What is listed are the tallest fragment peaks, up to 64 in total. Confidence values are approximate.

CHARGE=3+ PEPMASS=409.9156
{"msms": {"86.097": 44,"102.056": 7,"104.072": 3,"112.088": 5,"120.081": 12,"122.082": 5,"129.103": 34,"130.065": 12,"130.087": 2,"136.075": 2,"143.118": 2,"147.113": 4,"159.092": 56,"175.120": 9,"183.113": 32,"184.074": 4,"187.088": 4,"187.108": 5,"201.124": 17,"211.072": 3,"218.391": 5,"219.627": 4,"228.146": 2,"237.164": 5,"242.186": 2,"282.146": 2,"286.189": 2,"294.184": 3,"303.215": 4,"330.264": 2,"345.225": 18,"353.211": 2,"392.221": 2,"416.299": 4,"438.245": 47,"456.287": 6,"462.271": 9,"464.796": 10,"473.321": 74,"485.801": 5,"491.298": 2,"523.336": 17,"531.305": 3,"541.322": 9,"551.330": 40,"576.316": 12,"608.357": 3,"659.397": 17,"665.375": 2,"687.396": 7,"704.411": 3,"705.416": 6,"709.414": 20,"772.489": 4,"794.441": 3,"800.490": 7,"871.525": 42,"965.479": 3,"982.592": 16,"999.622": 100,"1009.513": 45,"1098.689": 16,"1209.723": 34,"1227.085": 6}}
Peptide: EVARLWGLRK
Probability correct: 0.60
Alternatives: EVARLWGIRK 0.40
Assignments, assuming the first: 147.113 [y1]; 303.215 [y2]; 416.299 [y3]; 473.321 [y4]; 237.164 [y4^2]; 659.397 [y5]; 772.489 [y6]; 464.796 [y7^2]; 999.622 [y8]; 1098.689 [y9]; 541.322 [b9^2]; 129.103 [y1-H2O]; 130.087 [y1-NH3]; 286.189 [y2-NH3]; 982.592 [y8-NH3]; 282.146 [b3-H2O]; 438.245 [b4-H2O]; 219.627 [b4-H2O^2]; 551.330 [b5-H2O]; 794.441 [b7-H2O]; 102.056 [a1]; 201.124 [a2]; 228.146 [int AR]; 86.097 [L/I immonium]; 112.088 [R-NH3 immonium]; 159.092 [W immonium]

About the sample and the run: Taxonomy: Homo sapiens. Sample conditions: extract: MHC class I immunoprecipitated peptides. Protease digestion: not performed. Recorded on orbitrap.